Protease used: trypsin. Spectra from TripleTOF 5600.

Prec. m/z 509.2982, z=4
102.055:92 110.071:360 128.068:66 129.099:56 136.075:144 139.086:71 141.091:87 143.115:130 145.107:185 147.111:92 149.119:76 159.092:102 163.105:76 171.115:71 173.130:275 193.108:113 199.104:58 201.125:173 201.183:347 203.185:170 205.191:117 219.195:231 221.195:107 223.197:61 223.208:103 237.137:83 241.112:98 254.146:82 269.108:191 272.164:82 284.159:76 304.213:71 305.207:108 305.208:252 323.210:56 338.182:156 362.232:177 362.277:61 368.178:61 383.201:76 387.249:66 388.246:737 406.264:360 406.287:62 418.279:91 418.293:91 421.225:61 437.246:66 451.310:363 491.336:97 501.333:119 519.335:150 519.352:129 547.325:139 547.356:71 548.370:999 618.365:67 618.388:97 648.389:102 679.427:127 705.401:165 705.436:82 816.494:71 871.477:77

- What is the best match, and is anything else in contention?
  [+304.2054]-TIEGITVTVHMPK[+304.2054] (very strong)

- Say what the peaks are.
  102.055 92 imm(E)
110.071 360 imm(H)
128.068 66 n/a
129.099 56 n/a
136.075 144 n/a
139.086 71 n/a
141.091 87 n/a
143.115 130 n/a
145.107 185 n/a
147.111 92 n/a
149.119 76 n/a
159.092 102 n/a
163.105 76 n/a
171.115 71 n/a
173.130 275 n/a
193.108 113 n/a
199.104 58 n/a
201.125 173 n/a
201.183 347 n/a
203.185 170 n/a
205.191 117 n/a
219.195 231 n/a
221.195 107 n/a
223.197 61 n/a
223.208 103 n/a
237.137 83 n/a
241.112 98 n/a
254.146 82 n/a
269.108 191 n/a
272.164 82 n/a
284.159 76 n/a
304.213 71 n/a
305.207 108 n/a
305.208 252 n/a
323.210 56 n/a
338.182 156 int. TVH
362.232 177 n/a
362.277 61 n/a
368.178 61 int. VHM
383.201 76 n/a
387.249 66 n/a
388.246 737 n/a
406.264 360 b1
406.287 62 n/a
418.279 91 n/a
418.293 91 n/a
421.225 61 n/a
437.246 66 n/a
451.310 363 y1
491.336 97 n/a
501.333 119 b2-H2O
519.335 150 n/a
519.352 129 b2
547.325 139 n/a
547.356 71 n/a
548.370 999 y2
618.365 67 n/a
618.388 97 n/a
648.389 102 b3
679.427 127 n/a
705.401 165 b4
705.436 82 n/a
816.494 71 n/a
871.477 77 n/a

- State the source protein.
  AP-3 complex subunit mu-1 (AP3M1, A0ABI7ZZJ7), residues 317 to 329.

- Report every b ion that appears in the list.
  b1, b2, b3 and b4.

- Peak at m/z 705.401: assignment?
  m/z 705.401: b4, the first 4 residues (TIEG), charge 1+.